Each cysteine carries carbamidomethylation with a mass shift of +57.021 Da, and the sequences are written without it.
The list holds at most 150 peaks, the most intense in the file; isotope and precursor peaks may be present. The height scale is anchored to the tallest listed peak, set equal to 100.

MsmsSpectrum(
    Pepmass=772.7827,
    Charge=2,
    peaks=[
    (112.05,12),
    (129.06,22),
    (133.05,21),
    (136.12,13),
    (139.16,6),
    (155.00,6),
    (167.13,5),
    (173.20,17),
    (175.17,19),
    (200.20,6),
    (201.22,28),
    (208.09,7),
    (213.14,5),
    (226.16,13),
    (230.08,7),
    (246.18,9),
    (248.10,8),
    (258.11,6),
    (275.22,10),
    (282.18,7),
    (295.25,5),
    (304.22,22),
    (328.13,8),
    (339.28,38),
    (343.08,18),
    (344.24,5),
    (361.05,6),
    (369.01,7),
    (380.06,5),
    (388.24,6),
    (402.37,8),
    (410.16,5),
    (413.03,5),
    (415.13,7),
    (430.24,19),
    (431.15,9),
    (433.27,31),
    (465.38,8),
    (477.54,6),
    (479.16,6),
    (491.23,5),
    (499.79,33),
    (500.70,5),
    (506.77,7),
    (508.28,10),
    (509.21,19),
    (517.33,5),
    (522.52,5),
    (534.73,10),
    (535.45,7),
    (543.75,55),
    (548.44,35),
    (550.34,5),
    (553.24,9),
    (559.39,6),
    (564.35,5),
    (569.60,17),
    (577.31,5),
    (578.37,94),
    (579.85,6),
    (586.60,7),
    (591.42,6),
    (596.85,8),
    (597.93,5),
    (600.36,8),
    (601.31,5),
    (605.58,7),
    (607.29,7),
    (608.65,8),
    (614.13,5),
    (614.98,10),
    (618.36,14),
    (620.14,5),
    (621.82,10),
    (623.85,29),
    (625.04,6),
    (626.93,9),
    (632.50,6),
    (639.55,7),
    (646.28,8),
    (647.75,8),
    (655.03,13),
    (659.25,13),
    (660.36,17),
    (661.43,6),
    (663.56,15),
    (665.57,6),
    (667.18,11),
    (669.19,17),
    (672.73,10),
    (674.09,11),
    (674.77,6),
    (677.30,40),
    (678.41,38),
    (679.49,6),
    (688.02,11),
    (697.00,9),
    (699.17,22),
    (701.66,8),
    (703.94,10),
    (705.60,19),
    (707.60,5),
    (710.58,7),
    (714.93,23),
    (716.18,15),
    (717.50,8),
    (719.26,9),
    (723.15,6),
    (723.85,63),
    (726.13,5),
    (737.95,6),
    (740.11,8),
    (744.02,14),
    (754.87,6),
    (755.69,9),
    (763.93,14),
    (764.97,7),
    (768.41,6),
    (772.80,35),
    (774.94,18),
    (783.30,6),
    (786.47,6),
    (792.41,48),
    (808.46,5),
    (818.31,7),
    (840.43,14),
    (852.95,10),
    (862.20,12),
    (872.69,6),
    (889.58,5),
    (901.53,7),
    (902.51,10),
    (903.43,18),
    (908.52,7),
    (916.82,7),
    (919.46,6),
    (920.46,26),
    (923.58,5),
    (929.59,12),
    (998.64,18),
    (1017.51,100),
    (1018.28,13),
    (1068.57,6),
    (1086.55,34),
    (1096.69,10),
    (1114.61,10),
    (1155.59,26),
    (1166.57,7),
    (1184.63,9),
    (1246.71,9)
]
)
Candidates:
- LSCS[Phospho]PQDEDEER [99%]
Mods: phosphorylation on S4; Calculated monoisotopic mass: 1543.5498 Da; Precursor mass error: +0.7 ppm; Bond coverage: 10 of 11; Source protein: Serine/threonine-protein kinase Nek11 (NEK11, Q8NG66); Position in protein: 411-422; Species: Homo sapiens; Observed mass: 1543.551 Da
Peaks accounted for:
| m/z | ion |
|---|---|
| 175.17 | y1 |
| 304.22 | y2 |
| 433.27 | y3 |
| 548.44 | y4 |
| 677.30 | y5 |
| 792.41 | y6 |
| 920.46 | y7 |
| 1017.51 | y8 |
| 1184.63 | y9 |
| 201.22 | b2 |
| 660.36 | y5-NH3 |
| 903.43 | y7-NH3 |
| 1086.55 | y9-H3PO4 |
| 1166.57 | y9-H2O |
| 543.75 | y9-H3PO4++ |
| 430.24 | b4-H3PO4 |
| 607.29 | b5-H2O |
| 173.20 | a2 |
| 840.43 | a7 |
| 723.85 | prec-H3PO4++ |
| 763.93 | prec-H2O++ |
| 661.43 | y5-NH3 isotope |

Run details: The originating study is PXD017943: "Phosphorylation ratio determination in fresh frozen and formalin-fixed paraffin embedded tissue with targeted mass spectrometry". The sample is from Homo sapiens. Instrument for these spectra: Orbitrap Fusion Lumos. MS2 resolution: low (0.5 m/z tolerance).